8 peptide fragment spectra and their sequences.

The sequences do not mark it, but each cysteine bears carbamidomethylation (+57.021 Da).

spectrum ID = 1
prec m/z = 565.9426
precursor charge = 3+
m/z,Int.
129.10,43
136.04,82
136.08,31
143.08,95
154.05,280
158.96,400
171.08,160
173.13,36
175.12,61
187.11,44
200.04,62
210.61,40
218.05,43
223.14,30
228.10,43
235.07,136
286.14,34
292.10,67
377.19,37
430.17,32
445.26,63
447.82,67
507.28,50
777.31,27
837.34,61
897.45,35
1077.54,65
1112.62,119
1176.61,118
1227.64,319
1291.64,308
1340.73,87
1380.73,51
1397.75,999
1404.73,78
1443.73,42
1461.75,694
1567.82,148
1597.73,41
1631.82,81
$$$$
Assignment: SM[+15.9949]GIDVVM[+15.9949]LTGDNRR, probability 0.99
Assigned peaks:
175.12: y1
445.26: y3
223.14: y3++
1077.54: y9
1176.61: y10
1291.64: y11
1404.73: y12
1461.75: y13
235.07: b2
292.10: b3
1112.62: y10-CH4SO
1227.64: y11-CH4SO
1340.73: y12-CH4SO
1397.75: y13-CH4SO
1443.73: y13-H2O
171.08: b2-CH4SO
228.10: b3-CH4SO
286.14: internal GID

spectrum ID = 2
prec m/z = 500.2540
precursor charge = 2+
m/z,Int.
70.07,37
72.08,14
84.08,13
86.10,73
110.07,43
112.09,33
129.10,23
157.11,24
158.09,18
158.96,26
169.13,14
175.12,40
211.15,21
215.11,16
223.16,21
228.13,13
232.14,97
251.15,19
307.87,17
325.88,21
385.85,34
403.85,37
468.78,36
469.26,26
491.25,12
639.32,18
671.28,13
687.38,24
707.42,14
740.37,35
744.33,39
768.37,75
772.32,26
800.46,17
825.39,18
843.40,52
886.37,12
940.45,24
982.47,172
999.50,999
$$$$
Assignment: RVYYGEGR, probability 0.99
Assigned peaks:
175.12: y1
232.14: y2
744.33: y6
843.40: y7
639.32: b5
768.37: b6
825.39: b7
157.11: y1-H2O
158.09: y1-NH3
215.11: y2-NH3
740.37: a6
491.25: p-H2O++
999.50: p
72.08: imm. V
112.09: imm. R-NH3

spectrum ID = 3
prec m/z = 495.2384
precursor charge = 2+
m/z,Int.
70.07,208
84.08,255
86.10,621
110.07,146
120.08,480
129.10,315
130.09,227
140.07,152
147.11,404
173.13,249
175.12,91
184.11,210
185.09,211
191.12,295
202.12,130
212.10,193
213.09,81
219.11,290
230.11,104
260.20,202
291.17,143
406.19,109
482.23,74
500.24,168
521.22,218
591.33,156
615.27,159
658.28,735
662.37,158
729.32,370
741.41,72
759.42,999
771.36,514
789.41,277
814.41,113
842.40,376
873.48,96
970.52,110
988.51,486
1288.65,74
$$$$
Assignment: FALHDDGSK, probability 0.99
Assigned peaks:
147.11: y1
291.17: y3
406.19: y4
521.22: y5
658.28: y6
771.36: y7
842.40: y8
219.11: b2
129.10: y1-H2O
130.09: y1-NH3
191.12: a2
84.08: imm. K-NH3
86.10: imm. L/I
110.07: imm. H
120.08: imm. F

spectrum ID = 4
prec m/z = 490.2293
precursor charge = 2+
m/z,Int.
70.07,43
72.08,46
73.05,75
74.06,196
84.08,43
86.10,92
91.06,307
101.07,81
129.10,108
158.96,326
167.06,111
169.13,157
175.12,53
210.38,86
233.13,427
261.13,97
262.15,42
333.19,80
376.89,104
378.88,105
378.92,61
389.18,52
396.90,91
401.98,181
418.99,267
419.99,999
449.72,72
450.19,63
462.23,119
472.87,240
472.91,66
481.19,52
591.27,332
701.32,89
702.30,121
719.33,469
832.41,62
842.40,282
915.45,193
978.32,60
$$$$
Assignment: M[+15.9949]LQEEASR, probability 0.99
Assigned peaks:
175.12: y1
262.15: y2
333.19: y3
462.23: y4
591.27: y5
719.33: y6
832.41: y7
261.13: b2
389.18: b3
701.32: y6-H2O
702.30: y6-NH3
233.13: a2
86.10: imm. L/I
101.07: imm. Q

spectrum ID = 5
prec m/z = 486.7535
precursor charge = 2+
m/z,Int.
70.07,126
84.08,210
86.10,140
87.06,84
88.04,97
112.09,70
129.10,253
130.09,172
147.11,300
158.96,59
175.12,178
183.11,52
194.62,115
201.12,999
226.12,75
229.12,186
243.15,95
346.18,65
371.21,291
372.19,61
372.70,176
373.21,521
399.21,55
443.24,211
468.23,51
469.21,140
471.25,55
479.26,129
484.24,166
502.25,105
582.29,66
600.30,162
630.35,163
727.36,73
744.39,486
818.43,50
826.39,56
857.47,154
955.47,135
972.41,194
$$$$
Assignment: DLNKEPEK, probability 0.99
Assigned peaks:
147.11: y1
373.21: y3
502.25: y4
630.35: y5
744.39: y6
372.70: y6++
857.47: y7
229.12: b2
471.25: b4
600.30: b5
826.39: b7
129.10: y1-H2O
130.09: y1-NH3
484.24: y4-H2O
727.36: y6-NH3
582.29: b5-H2O
88.04: a1
201.12: a2
243.15: internal NK
372.19: internal NKE
70.07: imm. P
84.08: imm. K-NH3
86.10: imm. L/I
87.06: imm. N

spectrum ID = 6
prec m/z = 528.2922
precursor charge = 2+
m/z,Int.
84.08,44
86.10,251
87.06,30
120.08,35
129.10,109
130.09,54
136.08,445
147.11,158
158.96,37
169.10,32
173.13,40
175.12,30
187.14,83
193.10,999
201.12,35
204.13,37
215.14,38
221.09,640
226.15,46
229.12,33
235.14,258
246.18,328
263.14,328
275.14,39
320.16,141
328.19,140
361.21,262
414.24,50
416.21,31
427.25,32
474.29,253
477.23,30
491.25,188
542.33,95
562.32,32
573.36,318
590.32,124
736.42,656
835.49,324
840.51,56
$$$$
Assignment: GYVYVLDVK, probability 0.99
Assigned peaks:
147.11: y1
246.18: y2
361.21: y3
474.29: y4
573.36: y5
736.42: y6
835.49: y7
221.09: b2
320.16: b3
129.10: y1-H2O
130.09: y1-NH3
193.10: a2
201.12: internal LD-CO
229.12: internal LD
235.14: internal YV-CO
263.14: internal YV
328.19: internal VLD
427.25: internal VLDV
491.25: internal YVLD
84.08: imm. K-NH3
86.10: imm. L/I
136.08: imm. Y

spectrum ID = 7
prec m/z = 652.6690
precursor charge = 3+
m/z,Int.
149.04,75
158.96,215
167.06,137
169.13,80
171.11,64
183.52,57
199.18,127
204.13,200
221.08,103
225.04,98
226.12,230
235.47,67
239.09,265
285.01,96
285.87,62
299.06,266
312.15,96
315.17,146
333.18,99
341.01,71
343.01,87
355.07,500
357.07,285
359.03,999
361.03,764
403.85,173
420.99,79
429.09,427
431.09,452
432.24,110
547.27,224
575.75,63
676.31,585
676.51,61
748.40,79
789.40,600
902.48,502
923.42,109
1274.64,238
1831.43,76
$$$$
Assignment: GSVAGNPVDGSILIEDVEGK, probability 0.90
Assigned peaks:
204.13: y2
333.18: y3
432.24: y4
547.27: y5
676.31: y6
789.40: y7
902.48: y8
1274.64: y12
315.17: b4
226.12: b3-H2O
923.42: b11-H2O
312.15: internal PVD

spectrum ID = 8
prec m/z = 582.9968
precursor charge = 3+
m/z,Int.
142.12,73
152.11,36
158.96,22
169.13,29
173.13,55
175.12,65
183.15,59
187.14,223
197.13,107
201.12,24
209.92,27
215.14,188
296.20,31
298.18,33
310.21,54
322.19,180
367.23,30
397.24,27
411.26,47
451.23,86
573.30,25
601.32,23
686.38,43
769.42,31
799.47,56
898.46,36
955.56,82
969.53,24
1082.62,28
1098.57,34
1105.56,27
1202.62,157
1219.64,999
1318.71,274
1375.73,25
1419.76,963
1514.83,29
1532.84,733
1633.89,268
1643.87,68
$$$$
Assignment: LTITVPSTVIRDEFR, probability 0.99
Assigned peaks:
175.12: y1
322.19: y2
451.23: y3
1219.64: y10
1318.71: y11
1419.76: y12
1532.84: y13
1633.89: y14
215.14: b2
1105.56: y9-NH3
1202.62: y10-NH3
601.32: y10-H2O++
1514.83: y13-H2O
197.13: b2-H2O
310.21: b3-H2O
411.26: b4-H2O
187.14: a2
173.13: internal TV-CO
201.12: internal TV
298.18: internal TVP

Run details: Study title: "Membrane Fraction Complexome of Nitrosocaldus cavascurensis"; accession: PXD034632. Sample origin: Candidatus Nitrosocaldus cavascurensis. The study investigates the subunit composition of the archaeal ammonia monooxygenase (AMO) complex using blue-native PAGE complexome profiling of membrane protein complexes. This dataset covers the thermophilic ammonia-oxidizing archaeon Nitrosocaldus cavascurensis, grown as a bioreactor batch culture; selected gel bands from one membrane preparation were analysed by mass spectrometry. The digest was prepared with trypsin. For these measurements the instrument was Q Exactive HF. Fragment peaks have been charge-reduced to 1+ wherever their charge could be determined.